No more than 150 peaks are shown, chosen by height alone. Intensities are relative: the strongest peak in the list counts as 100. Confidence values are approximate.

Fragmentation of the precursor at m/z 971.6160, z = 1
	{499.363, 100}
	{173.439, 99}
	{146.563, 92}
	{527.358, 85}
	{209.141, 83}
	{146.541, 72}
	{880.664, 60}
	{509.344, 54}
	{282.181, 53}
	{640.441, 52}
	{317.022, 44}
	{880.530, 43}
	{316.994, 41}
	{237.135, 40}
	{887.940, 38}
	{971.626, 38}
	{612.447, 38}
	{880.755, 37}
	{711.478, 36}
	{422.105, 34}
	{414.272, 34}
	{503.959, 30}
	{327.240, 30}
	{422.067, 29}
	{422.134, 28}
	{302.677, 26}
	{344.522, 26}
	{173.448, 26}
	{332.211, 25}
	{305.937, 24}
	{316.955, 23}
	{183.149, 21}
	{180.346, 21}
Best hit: KVVSIIAEL
Certainty: 0.98
Modified residues: none; Chemical formula: C45H82N10O13; Precursor error: +2.5 ppm; Bonds covered: 5 of 8; Protein match: Unconventional myosin-Id (MYO1D, O94832); Location: 295-303; Organism: Homo sapiens; Measured neutral mass: 970.609 Da; Stretches of unproven order: K1-V3, E8-L9
Fragment annotation:
327.240	b(3)
414.272	b(4)
499.363	a(5)
509.344	b(5)-H2O
527.358	b(5)
612.447	a(6)
640.441	b(6)
711.478	b(7)

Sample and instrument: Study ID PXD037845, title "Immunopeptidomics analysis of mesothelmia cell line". The sample under study is from Homo sapiens. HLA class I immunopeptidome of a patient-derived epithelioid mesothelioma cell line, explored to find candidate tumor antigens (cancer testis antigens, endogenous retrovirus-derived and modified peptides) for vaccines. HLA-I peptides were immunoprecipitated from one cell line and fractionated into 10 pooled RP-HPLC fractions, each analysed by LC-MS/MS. Enzyme: none (no digestion step). The experiment used Orbitrap Fusion as its mass spectrometer.